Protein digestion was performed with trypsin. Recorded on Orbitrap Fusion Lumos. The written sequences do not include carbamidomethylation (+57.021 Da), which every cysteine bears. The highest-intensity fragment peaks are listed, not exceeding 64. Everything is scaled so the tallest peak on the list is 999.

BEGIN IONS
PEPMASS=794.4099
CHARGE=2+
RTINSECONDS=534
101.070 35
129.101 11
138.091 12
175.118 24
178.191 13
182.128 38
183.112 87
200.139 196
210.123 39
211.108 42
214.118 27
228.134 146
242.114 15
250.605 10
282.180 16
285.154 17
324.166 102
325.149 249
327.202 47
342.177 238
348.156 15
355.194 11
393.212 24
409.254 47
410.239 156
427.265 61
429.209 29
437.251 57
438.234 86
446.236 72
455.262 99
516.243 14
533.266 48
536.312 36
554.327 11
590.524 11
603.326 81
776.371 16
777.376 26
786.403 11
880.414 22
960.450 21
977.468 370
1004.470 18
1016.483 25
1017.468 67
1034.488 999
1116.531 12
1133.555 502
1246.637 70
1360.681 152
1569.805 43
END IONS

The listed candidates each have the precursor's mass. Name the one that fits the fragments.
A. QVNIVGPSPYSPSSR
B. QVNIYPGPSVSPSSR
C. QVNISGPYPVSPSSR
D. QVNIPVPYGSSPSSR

A (QVNIVGPSPYSPSSR).

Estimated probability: 0.99
Interpreted peaks: 175.118 (y1), 446.236 (y4), 533.266 (y5), 880.414 (y8), 977.468 (y9), 1034.488 (y10), 1133.555 (y11), 1246.637 (y12), 1360.681 (y13), 228.134 (b2), 342.177 (b3), 455.262 (b4), 554.327 (b5), 429.209 (y4-NH3), 516.243 (y5-NH3), 1016.483 (y10-H2O), 1017.468 (y10-NH3), 1116.531 (y11-NH3), 210.123 (b2-H2O), 211.108 (b2-NH3), 324.166 (b3-H2O), 325.149 (b3-NH3), 437.251 (b4-H2O), 438.234 (b4-NH3), 536.312 (b5-H2O), 101.070 (a1), 200.139 (a2), 427.265 (a4), 214.118 (int VN), 242.114 (int GPS), 327.202 (int VNI), 348.156 (int SPY)